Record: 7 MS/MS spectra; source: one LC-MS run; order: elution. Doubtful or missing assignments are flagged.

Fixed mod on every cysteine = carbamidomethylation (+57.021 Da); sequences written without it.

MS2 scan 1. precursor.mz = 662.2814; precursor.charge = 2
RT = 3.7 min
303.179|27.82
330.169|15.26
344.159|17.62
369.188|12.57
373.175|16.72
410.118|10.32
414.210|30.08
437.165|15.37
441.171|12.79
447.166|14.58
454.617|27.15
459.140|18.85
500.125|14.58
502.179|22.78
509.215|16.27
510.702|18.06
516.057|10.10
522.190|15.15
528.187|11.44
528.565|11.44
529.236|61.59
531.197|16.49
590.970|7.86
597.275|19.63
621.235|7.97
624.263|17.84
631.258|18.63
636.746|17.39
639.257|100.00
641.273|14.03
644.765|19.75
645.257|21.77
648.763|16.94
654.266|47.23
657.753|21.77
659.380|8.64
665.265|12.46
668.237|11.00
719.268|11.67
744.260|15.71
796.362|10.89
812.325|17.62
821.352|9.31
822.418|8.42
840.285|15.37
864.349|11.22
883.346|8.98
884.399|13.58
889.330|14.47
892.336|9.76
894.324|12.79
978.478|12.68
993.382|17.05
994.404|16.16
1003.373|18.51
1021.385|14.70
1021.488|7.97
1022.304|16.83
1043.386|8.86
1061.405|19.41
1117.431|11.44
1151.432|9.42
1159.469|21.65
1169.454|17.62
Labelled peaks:
303.179  y2 +QR
796.362  y6
510.702  y8(2+) +D(na)S
441.171  b4
892.336  b8
1021.385  b9 +E
414.210  y3-H2O
529.236  y4-NH3
1159.469  y10-NH3
1003.373  b9-H2O
864.349  a8
Possible identities: {"FVGDSYSNEQR and a sodium ion in place of a proton (+21.982 Da), position not fixed by the fragments": "90%"}
Neutral mass: 1322.548 Da

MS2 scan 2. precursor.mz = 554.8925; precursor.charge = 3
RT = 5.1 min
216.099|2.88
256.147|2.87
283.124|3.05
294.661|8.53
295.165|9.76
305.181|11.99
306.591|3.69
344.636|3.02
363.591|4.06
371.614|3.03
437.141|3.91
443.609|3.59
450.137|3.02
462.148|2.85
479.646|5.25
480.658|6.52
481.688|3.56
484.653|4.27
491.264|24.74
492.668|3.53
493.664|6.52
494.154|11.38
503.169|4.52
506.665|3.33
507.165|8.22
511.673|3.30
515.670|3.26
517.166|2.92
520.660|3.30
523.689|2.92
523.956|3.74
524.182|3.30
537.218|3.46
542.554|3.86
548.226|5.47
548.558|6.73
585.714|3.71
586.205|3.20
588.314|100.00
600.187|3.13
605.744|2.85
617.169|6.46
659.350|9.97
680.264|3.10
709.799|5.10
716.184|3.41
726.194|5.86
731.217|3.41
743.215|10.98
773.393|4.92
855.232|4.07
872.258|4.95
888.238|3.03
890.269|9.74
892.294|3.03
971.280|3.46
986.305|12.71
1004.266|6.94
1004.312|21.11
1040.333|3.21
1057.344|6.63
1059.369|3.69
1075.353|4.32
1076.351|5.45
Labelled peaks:
305.181  y3 +ASK
491.264  y4 +W
588.314  y5 +P
294.661  y5(2+)
659.350  y6 +A
773.393  y7 +N
890.269  b7
1004.312  b8 +N
1075.353  b9 +A
743.215  b6-H2O
872.258  b7-H2O
986.305  b8-H2O
1057.344  b9-H2O
216.099  int. SQ
1076.351  b9 isotope
Possible identities: {"ENYSQDENAPWASK, carrying an aluminium ion in place of three protons (+23.958 Da) at an undetermined site": "40%"}
Neutral mass: 1661.656 Da

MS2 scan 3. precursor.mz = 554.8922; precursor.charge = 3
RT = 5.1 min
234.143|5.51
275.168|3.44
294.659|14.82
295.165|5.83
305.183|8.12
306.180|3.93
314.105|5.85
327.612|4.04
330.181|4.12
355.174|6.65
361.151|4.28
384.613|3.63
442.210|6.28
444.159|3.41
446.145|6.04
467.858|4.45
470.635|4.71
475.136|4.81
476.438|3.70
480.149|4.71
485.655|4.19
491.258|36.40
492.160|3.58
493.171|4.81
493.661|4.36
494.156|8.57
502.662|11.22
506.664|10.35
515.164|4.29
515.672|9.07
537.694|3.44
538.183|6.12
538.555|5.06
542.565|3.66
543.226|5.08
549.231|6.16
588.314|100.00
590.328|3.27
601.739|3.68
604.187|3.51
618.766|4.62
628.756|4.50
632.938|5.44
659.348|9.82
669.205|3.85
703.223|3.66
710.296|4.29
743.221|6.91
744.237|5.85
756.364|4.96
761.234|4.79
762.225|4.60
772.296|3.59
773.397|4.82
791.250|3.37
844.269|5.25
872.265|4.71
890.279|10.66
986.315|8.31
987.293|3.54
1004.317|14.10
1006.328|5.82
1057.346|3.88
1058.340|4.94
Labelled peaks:
234.143  y2 +SK
305.183  y3 +A
491.258  y4 +W
588.314  y5 +P
294.659  y5(2+)
659.348  y6 +A
330.181  y6(2+)
773.397  y7 +N
628.756  y11(2+)
710.296  y12(2+) +Y
761.234  b6
890.279  b7 +E
1004.317  b8 +N
756.364  y7-NH3
743.221  b6-H2O
872.265  b7-H2O
986.315  b8-H2O
987.293  b8-NH3
1057.346  b9-H2O
1058.340  b9-NH3
355.174  int. APW
442.210  int. PWAS
Possible identities: {"ENYSQDENAPWASK, carrying an aluminium ion in place of three protons (+23.958 Da) at an undetermined site": "90%"}
Neutral mass: 1661.655 Da

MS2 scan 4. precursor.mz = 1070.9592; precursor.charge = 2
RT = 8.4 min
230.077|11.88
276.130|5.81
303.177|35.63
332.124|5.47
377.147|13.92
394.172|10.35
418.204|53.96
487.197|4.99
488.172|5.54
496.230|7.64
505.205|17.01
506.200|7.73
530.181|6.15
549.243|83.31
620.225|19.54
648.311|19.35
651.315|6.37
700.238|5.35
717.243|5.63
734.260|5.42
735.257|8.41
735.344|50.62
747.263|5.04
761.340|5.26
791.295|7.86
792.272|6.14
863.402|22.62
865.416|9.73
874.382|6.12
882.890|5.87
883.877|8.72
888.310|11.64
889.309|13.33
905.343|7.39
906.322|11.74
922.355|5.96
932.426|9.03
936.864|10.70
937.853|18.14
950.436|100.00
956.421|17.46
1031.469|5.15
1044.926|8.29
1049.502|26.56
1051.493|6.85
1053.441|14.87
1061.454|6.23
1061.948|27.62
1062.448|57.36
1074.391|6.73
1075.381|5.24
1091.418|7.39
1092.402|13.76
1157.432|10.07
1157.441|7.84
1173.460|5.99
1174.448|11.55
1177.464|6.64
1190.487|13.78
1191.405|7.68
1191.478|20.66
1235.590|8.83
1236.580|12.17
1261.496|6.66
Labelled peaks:
303.177  y2 +QR
418.204  y3 +D
549.243  y4 +M
648.311  y5 +V
735.344  y6 +S
863.402  y7 +Q
950.436  y8 +S
1049.502  y9 +V
1235.590  y10 +W
761.340  y13(2+) +N(deam)GN
882.890  y15(2+) +QD
956.421  y16(2+) +F
230.077  b2 +DN
377.147  b3 +F
505.205  b4 +Q
620.225  b5 +D
735.257  b6 +N(deam)
792.272  b7 +G
906.322  b8 +N
1092.402  b9 +W
1191.478  b10 +V
932.426  y8-H2O
874.382  y15-NH3(2+)
487.197  b4-H2O
488.172  b4-NH3
717.243  b6-H2O
888.310  b8-H2O
1074.391  b9-H2O
1075.381  b9-NH3
1173.460  b10-H2O
1174.448  b10-NH3
1061.948  precursor-H2O(2+)
1062.448  precursor-NH3(2+)
Possible identities: {"DNFQDN(deam)GNWVSQSVMDQR": "95%"}
Neutral mass: 2139.904 Da

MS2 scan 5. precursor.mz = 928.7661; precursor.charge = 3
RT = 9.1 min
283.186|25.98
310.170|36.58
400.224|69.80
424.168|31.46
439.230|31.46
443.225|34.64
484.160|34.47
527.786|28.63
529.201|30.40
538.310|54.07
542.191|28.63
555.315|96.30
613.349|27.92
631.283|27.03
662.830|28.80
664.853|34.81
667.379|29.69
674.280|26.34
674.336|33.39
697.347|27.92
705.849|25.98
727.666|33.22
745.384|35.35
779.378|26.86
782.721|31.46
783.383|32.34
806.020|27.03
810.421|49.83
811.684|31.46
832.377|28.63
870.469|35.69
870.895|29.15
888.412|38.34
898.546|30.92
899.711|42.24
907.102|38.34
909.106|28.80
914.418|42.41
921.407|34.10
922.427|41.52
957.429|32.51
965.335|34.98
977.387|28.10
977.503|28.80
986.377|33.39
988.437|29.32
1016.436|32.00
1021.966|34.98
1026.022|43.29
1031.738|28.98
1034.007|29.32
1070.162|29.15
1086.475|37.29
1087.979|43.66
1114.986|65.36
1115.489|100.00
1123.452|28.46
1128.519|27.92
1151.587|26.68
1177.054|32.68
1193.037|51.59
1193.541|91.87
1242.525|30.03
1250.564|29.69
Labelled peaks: no assignments
Possible identities: unidentified
Neutral mass: 2783.276 Da

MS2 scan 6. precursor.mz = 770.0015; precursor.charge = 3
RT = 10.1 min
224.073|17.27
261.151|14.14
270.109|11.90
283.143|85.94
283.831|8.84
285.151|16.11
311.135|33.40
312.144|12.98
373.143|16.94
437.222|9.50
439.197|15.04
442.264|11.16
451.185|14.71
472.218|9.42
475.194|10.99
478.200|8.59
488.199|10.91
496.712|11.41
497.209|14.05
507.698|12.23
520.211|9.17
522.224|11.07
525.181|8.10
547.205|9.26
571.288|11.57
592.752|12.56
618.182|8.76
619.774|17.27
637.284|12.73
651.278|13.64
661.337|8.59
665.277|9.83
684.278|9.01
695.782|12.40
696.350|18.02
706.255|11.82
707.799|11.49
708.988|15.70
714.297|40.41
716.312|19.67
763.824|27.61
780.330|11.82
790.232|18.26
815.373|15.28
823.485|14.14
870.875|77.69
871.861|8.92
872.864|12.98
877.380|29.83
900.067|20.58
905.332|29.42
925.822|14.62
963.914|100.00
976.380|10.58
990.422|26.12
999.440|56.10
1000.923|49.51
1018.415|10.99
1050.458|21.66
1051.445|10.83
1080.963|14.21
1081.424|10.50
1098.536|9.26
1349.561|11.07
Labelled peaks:
478.200  y4
780.330  y7 +NTS
877.380  y8 +P
439.197  y8(2+)
507.698  y9(2+) +D(na)
592.752  y11(2+) +AV
714.297  y13(2+) +NE
763.824  y14(2+) +V
870.875  y16(2+) +DV
963.914  y17(2+) +W
999.440  y18(2+) +A
1080.963  y19(2+) +Y
311.135  b2 +FY
990.422  y18-H2O(2+)
665.277  b5-H2O
283.143  a2
472.218  int. AWDV
Possible identities: {"FYAWDVVNEAVDPNTSDGMR, carrying a sodium ion in place of a proton (+21.982 Da) at an undetermined site": "90%"}
Neutral mass: 2306.983 Da

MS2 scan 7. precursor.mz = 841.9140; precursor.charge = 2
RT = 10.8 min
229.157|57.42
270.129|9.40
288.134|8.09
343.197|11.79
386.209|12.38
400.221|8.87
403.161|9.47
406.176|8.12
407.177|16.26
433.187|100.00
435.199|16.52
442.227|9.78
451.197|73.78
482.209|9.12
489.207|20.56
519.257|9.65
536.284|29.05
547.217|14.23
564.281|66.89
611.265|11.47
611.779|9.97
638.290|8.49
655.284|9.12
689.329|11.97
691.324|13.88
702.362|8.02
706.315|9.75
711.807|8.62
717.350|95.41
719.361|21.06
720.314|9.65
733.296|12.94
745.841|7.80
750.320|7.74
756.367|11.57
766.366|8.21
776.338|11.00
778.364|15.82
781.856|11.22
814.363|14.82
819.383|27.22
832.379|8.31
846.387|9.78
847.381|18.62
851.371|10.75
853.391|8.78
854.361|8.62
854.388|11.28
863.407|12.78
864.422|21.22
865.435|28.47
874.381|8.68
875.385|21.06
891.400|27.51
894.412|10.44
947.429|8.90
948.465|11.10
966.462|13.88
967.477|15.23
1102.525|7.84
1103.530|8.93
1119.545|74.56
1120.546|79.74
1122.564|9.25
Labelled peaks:
229.157  y2 +PL
343.197  y3 +N
400.221  y4 +G
717.350  y7 +PGY
864.422  y8 +F
1119.545  y11 +PGT
451.197  b3 +YTW
564.281  b4 +I
966.462  b8
1120.546  b10 +PG
433.187  b3-H2O
948.465  b8-H2O
1102.525  b10-H2O
536.284  a4
288.134  int. TW
489.207  int. PGYGN
1103.530  b10-H2O isotope
Possible identities: {"YTWIPGTFPGYGNPL": "99%"}
Neutral mass: 1681.813 Da | Specificity: one end was not made by the enzyme

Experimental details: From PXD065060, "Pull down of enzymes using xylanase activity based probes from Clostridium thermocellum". This sample is of Acetivibrio thermocellus DSM 2360 origin. Recorded for this sample: strain: DSM 2360; material: secretome; medium: MTC medium with cellobiose. The sample was digested using trypsin. These spectra were measured on timsTOF HT.